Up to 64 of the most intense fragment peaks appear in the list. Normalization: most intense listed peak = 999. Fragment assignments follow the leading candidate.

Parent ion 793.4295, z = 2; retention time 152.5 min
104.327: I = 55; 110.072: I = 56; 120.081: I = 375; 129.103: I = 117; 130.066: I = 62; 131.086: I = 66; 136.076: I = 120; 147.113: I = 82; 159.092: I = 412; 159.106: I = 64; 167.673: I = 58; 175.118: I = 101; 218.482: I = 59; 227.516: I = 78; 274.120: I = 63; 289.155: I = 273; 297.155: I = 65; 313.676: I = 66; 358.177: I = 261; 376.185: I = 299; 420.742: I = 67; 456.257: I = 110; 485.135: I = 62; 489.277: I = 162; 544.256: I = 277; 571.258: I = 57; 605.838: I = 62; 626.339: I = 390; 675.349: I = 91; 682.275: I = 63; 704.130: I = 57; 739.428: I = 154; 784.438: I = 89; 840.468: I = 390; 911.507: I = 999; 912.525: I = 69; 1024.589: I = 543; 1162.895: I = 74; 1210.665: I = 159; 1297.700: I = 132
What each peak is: {"y1": 175.118, "y5": 489.277, "y6": 626.339, "y7": 739.428, "y8": 840.468, "y8^2": 420.742, "y9": 911.507, "y9^2": 456.257, "y10": 1024.589, "y11": 1210.665, "y11^2": 605.838, "y12": 1297.700, "b2": 289.155, "b3": 376.185, "b5": 675.349, "b3-H2O": 358.177, "b4-H2O": 544.256, "internal-SW": 274.120, "imm. H": 110.072, "imm. F": 120.081, "imm. W": 159.092}
Candidates:
1. [Formyl]-IFSWLATIHGGSIR (strong)
Molecular formula: C74H112N20O19
Precursor error: +2.0 ppm
Intensity explained: 80%
Cleavages seen: 9 of 13
Neutral mass: 1584.844 Da
Residues whose order the peaks leave open: I1-F2, G10-I13

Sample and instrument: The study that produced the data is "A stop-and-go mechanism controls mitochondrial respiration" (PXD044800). Derived from Saccharomyces cerevisiae. The study asks how assembly of respiratory complex IV and ATP synthase (complex V) is coordinated in yeast mitochondria, identifying the protein Mra1 as a brake on complex IV assembly. Mitochondria from wild-type and knockout yeast were analysed by complexome profiling (blue-native gel slices) and by differential label-free proteomics of triplicate mitochondrial preparations. Mitochondria solubilised in digitonin for blue-native PAGE slices, or in Laemmli buffer for SDS-PAGE sections; in-gel tryptic digestion; nano-LC C18 reversed phase; Orbitrap Exploris 480, positive mode, data-dependent HCD MS/MS, label-free. The sample: material: mitochondria. Digestion of the proteins employed trypsin. Acquired on Orbitrap Exploris 480.